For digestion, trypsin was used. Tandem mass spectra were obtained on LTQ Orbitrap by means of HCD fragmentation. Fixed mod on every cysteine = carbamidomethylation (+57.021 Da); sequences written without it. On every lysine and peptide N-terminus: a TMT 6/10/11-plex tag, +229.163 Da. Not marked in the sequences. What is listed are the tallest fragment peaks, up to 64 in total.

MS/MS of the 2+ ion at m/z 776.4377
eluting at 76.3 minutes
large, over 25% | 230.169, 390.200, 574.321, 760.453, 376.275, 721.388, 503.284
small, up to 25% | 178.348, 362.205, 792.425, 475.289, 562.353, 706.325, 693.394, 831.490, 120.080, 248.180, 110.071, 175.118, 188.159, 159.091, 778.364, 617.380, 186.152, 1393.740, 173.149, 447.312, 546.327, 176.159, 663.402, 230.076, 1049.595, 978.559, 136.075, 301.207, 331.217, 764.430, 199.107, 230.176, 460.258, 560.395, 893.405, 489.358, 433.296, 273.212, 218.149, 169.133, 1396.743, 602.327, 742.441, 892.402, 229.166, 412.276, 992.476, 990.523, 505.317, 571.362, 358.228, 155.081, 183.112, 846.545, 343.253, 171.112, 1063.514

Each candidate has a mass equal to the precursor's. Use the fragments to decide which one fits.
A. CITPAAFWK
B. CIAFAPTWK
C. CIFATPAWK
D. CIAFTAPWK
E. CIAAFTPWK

Result: B, CIAFAPTWK. The b and y ions that match come to 6 for A, 13 for B, 8 for C, 10 for D and 10 for E.

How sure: almost certain, 99%
Marked peaks:
* 230.169 = whole tag
* 390.200 = b1+
* 574.321 = b3+
* 760.453 = y4+
* 376.275 = y1+
* 721.388 = b4+
* 503.284 = b2+
* 362.205 = a1+
* 792.425 = b5+
* 475.289 = a2+
* 562.353 = y2+
* 693.394 = a4+
* 831.490 = y5+
* 120.080 = immonium F
* 159.091 = immonium W
* 546.327 = a3+
* 663.402 = y3+
* 1049.595 = y7+
* 978.559 = y6+
* 764.430 = a5+
* 199.107 = internal PT
* 742.441 = y4-H2O+
* 990.523 = b7+
* 171.112 = internal PT-CO